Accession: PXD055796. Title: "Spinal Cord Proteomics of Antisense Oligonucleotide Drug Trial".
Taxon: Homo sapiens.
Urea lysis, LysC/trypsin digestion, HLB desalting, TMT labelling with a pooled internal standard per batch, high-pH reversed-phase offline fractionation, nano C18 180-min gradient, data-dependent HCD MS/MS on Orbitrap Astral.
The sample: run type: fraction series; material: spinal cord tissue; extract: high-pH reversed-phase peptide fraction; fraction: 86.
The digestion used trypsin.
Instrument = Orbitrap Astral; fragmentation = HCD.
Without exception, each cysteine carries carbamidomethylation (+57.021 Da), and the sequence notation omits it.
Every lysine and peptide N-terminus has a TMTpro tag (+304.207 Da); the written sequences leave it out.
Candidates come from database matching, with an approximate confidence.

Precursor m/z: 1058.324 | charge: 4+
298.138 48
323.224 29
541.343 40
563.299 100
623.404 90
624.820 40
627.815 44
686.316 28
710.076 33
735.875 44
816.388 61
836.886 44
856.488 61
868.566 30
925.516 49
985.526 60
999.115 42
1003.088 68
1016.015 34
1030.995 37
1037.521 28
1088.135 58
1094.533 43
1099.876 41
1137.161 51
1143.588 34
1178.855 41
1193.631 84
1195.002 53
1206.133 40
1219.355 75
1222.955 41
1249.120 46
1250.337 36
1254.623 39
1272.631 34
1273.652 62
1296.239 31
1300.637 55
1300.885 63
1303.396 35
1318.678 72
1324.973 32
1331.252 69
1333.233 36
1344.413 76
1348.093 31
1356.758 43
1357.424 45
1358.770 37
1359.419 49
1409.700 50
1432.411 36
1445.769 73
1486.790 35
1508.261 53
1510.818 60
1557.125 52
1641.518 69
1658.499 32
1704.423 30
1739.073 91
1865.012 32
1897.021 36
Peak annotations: y3 623.404, y9 1193.631, y17++ 1137.161, y20++ 1331.252, b2 541.343, b5 856.488, b6 985.526, b8 1143.588, b9 1272.631, b8-H2O++ 563.299, b9-H2O 1254.623, b9-H2O++ 627.815, b23-NH3++ 1510.818, internal PEA 298.138, internal PEAM(ox)LQ 686.316
Call: VHVSEEGTEPEAM(ox)LQVLGPKPALPAGTEDTAK, good, 90%
From protein: Gelsolin (GSN, P06396)
Location: 258-289
Organism: Homo sapiens
Measured neutral mass: 4229.267 Da
Order taken from the database: V1-H2, V3-E5, G7-T8, P10-A12, M13-Q15, V16-L23, P24-D29, T30-K32